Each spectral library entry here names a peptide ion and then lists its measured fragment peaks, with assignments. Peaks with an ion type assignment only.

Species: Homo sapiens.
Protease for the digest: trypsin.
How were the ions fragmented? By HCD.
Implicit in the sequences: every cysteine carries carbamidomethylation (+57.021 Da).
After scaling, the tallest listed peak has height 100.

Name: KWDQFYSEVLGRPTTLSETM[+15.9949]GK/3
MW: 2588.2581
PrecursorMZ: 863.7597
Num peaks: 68
101.107 5 a1
129.102 62 y1-H2O
130.086 3 y1-NH3
136.076 3 imm. Y
147.113 7 y1
159.091 11 imm. W
186.123 4 y2-H2O
199.107 3 int(PT)
204.134 18 y2
244.093 2 int(DQ)
287.171 4 y3-CH4SO
297.171 2 b2-H2O
298.154 19 b2-NH3
302.112 2 int(WD)
315.181 9 b2
351.169 7 y3
388.219 3 y4-CH4SO
391.160 3 int(DQF)
412.199 2 b3-H2O
430.171 2 int(WDQ)
430.207 16 b3
452.217 10 y4
541.238 4 b4-NH3
558.264 2 b4
577.240 2 int(WDQF)
604.293 2 y6-CH4SO
647.326 6 y12 2+
668.292 4 y6
677.338 2 a5
688.307 2 b5-NH3
703.868 4 y13 2+
705.334 5 b5
721.406 2 y14-CH4SO 2+
753.403 6 y14 2+
755.378 10 b12 2+
817.922 3 y15 2+
818.428 4 y8-CH4SO
821.060 2 y21 3+
829.442 5 y16-CH4SO 2+
829.940 6 y16-CH4SO 2+ isotope
842.426 100 prec-CH4SO 3+
854.424 2 b14 2+
857.757 10 prec-H2O 3+
858.087 26 prec-NH3 3+
861.439 10 y16 2+
868.395 3 b6
910.972 12 y17-CH4SO 2+
942.970 22 y17 2+
961.490 3 b16 2+
984.506 8 y18-CH4SO 2+
985.007 12 y18-CH4SO 2+ isotope
1016.508 19 y18 2+
1069.531 8 b18 2+
1072.022 5 y19-NH3 2+
1080.529 22 y10
1084.465 4 b8
1106.048 20 y20-CH4SO 2+
1111.044 4 b19-H2O 2+
1120.050 6 b19 2+
1138.046 34 y20 2+
1183.541 4 b9
1193.571 2 b20 2+
1194.069 4 b20 2+ isotope
1199.087 15 y21-CH4SO 2+
1222.079 4 b21 2+
1231.086 27 y21 2+
1293.646 2 y12
1296.623 2 b10
Assignment confidence: 99%